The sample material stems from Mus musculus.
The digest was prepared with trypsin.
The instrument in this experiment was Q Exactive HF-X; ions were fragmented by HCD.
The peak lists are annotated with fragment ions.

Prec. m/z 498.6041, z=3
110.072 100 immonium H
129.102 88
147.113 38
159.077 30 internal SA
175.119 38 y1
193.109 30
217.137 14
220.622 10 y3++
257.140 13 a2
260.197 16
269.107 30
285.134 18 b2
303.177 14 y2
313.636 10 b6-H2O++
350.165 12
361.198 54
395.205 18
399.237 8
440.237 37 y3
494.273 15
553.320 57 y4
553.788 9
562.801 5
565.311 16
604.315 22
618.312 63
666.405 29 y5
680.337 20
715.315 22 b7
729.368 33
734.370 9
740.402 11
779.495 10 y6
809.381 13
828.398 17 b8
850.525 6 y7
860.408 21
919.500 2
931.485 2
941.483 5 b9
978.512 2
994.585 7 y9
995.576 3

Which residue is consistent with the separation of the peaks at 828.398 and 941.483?
A residue mass of 113.084, that of leucine or isoleucine (L/I), matches the observed gap of 113.085.

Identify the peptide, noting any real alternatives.
HFSQGSALILHQR
ID confidence: high, 99%
Alternative assignments: none

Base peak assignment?
m/z 110.072 = immonium H; the immonium ion of histidine.